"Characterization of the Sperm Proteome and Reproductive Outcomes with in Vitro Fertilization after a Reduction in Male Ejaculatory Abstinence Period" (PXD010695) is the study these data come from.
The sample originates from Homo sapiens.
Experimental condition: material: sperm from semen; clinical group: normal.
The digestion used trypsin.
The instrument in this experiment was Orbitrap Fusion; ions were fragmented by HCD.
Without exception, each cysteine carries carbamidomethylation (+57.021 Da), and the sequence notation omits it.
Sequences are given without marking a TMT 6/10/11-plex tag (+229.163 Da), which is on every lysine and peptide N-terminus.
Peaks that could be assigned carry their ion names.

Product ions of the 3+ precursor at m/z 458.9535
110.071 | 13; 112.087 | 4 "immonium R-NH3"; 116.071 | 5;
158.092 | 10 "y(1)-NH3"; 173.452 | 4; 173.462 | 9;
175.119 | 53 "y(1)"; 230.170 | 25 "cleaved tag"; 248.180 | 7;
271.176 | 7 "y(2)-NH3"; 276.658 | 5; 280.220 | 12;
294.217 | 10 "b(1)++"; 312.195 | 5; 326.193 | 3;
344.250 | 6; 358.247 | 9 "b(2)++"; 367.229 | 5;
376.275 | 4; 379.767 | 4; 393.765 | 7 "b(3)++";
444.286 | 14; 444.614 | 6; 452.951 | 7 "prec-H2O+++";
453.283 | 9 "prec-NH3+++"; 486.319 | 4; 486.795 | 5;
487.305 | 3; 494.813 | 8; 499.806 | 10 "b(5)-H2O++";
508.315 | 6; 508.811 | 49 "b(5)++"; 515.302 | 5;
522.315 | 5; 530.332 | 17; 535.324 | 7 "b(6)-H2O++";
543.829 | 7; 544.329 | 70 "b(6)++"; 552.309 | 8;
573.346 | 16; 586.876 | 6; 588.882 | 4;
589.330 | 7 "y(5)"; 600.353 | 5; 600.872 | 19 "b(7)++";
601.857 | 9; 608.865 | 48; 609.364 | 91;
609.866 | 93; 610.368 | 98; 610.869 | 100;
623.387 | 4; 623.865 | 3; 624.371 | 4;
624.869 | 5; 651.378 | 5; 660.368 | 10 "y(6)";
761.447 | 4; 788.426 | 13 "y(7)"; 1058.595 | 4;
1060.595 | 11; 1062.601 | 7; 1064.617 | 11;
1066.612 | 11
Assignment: KQAETALR (secure, 98%)
Matched intensity: 31% | Bonds covered: 6 of 7 | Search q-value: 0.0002 | Protein: Adenylate kinase 9 (AK9, Q5TCS8) | Protein positions: 465-472 | Organism: Homo sapiens